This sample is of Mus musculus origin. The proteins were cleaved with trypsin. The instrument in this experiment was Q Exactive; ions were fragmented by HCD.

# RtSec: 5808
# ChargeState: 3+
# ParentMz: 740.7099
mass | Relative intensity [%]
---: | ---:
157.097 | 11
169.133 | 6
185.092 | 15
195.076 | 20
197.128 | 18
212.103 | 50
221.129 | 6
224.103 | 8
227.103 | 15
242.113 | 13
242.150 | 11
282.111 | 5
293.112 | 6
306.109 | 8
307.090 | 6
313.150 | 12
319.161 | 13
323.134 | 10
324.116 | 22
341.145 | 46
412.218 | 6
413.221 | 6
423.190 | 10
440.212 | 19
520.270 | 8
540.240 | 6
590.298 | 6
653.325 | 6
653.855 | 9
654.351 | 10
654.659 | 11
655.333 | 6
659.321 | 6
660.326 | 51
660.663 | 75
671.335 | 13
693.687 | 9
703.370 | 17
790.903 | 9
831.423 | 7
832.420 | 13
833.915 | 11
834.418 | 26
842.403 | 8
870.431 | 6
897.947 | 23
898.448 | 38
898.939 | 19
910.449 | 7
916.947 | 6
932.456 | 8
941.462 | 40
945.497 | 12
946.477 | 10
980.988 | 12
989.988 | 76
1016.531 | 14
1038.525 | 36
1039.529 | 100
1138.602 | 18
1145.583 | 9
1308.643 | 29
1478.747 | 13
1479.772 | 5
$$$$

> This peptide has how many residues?
Number of residues: 22.

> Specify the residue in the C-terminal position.
K (lysine).

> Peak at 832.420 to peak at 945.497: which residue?
Observed 113.077, residue mass 113.084, matched to leucine or isoleucine (L/I).

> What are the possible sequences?
AAVPSGASTGIYEALELRDGDK [confident]

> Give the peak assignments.
319.16 y3, 703.37 y6, 832.42 y7, 945.50 y8, 1016.53 y9, 1145.58 y10, 1308.64 y11, 1478.75 y13, 833.92 y15^2+, 897.95 y17^2+, 941.46 y18^2+, 989.99 y19^2+, 660.33 y19^3+, 1039.53 y20^2+, 242.15 b3, 932.46 y18-H2O^2+, 980.99 y19-H2O^2+, 224.10 PSG-H2O internal, 242.11 PSG internal, 313.15 PSGA internal, 660.66 y19^3+ 13C, 898.45 y17^2+ 13C
Probable co-eluting peptide: NPEVPVNFAEFSK (2+), giving 212.10 b2, 341.15 b3, 440.21 b4, 842.40 y7, 1038.53 y9